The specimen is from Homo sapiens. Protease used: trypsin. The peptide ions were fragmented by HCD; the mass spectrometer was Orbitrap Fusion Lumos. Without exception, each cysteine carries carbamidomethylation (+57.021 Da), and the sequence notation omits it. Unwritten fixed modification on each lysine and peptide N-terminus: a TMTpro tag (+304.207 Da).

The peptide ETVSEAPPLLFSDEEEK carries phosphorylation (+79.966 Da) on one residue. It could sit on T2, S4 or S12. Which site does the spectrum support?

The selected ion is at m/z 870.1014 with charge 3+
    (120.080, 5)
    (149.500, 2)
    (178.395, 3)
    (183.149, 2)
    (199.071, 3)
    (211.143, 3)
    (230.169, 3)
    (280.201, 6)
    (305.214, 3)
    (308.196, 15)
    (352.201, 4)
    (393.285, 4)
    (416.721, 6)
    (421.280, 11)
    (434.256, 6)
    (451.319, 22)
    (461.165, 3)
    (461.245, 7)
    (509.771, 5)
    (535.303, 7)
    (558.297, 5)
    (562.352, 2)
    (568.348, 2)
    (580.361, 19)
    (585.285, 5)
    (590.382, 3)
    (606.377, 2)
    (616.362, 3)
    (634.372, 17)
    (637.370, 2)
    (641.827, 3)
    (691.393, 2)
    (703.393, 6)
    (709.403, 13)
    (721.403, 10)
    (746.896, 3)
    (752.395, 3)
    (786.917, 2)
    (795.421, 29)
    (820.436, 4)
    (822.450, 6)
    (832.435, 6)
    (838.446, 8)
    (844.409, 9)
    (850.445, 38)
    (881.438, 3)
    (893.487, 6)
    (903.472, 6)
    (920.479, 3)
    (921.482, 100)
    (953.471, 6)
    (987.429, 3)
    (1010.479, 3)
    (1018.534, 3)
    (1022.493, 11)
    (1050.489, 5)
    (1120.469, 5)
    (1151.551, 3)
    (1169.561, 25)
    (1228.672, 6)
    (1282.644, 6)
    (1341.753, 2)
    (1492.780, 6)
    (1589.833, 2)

S12 carries the modification: ETVSEAPPLLFS(ph)DEEEK. Compatible with b4 at 721.403, b5 at 850.445 and b6 at 921.482: S12. Not compatible: S4. ion(s): b3 at 634.372, b5 at 850.445 and b6 at 921.482 | fits: S12 | does not fit: T2.

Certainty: 99%
Marked peaks: y1 at 451.319, y2 at 580.361, y3 at 709.403, y4 at 838.446, y5 at 953.471, y6 at 1120.469, y11^2+ at 844.409, b1 at 434.256, b2 at 535.303, b3 at 634.372, b4 at 721.403, b5 at 850.445, b6 at 921.482, b7 at 1018.534, b9 at 1228.672, b10 at 1341.753, y2-H2O at 562.352, y3-H2O at 691.393, y4-H2O at 820.436, y6-H3PO4 at 1022.493, y7-H3PO4 at 1169.561, y7-H3PO4^2+ at 585.285, y8-H3PO4 at 1282.644, y8-H3PO4^2+ at 641.827, y10-H3PO4 at 1492.780, y10-H3PO4^2+ at 746.896, y11-H3PO4 at 1589.833, y11-H3PO4^2+ at 795.421, b3-H2O at 616.362, b4-H2O at 703.393, b5-H2O at 832.435, b6-H2O at 903.472, a3 at 606.377, a5 at 822.450, a6 at 893.487, internal PL-CO at 183.149, internal PL at 211.143, internal PPL at 308.196, internal PPLL at 421.280, internal PPLLF at 568.348, immonium F at 120.080, intact tag at 305.214